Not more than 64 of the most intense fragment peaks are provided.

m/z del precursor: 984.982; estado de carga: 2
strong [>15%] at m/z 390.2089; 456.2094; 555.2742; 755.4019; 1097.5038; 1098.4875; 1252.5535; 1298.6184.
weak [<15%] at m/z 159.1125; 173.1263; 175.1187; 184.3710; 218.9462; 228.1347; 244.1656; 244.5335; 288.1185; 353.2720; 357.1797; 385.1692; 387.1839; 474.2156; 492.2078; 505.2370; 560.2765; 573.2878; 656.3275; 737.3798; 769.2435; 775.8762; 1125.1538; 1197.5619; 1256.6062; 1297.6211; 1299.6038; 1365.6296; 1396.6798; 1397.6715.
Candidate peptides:
* SVTDAVVTVPAYFNDSQR - 90%
Formula: C86H133N23O30 | Theoretical neutral mass: 1967.9589 Da | Explained intensity: 51% | Backbone bonds with an ion: 7 of 17 | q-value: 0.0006 | Observed mass: 1967.949 Da | Order not fixed by the main ion series: S1-A5, T8-V9, P10-N14, S16-Q17
Identified fragments: 175.1187: y1; 390.2089: y3; 505.2370: y4; 1097.5038: y9; 1297.6211: y11; 1396.6798: y12; 474.2156: b5; 573.2878: b6; 385.1692: b4-18; 456.2094: b5-18; 555.2742: b6-18; 755.4019: b8-18; 159.1125: a2; 288.1185: internal TDA; 387.1839: internal VTDA; 1397.6715: y12+i

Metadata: In terms of species, the sample is from Trichoplax sp. H2. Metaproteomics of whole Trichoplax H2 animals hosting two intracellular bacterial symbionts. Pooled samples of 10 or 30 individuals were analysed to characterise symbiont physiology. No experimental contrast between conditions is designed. The sample: material: whole animals. The digest was prepared with trypsin. Instrument and fragmentation method: Q Exactive, HCD.